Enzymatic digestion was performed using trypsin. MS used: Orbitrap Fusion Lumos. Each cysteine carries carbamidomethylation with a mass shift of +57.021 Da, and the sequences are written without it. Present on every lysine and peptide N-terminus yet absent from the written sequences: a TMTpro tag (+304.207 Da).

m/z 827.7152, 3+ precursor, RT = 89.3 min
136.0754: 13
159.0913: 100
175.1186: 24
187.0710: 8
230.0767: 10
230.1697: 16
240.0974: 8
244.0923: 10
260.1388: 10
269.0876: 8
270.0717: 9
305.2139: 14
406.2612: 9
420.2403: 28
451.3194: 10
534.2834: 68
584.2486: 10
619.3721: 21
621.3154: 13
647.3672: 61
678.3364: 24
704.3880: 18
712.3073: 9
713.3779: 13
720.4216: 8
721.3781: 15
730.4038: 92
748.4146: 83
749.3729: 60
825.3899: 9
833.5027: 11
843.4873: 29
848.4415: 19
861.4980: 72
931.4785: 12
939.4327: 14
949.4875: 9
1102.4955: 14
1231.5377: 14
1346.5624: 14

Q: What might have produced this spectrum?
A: NSDGAVTWDEYNIQMYDR [0.98]

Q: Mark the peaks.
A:
136.0754 Imm-Y
159.0913 Imm-W
175.1186 y1
244.0923 int. DGA
305.2139 cleaved tag
584.2486 y4
621.3154 b3
678.3364 b4
712.3073 y5
721.3781 a5
749.3729 b5
825.3899 y6
848.4415 b6
931.4785 b7-H2O
939.4327 y7
949.4875 b7
1102.4955 y8
1231.5377 y9
1346.5624 y10

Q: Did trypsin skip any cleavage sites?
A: No site was missed.

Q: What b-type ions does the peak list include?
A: b3, b4, b5, b6 and b7.

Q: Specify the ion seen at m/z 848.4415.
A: m/z 848.4415, ion b6, the first 6 residues (NSDGAV), charge 1+.

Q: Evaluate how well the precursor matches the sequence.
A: 0.0 ppm, based on a calculated m/z of 827.7152.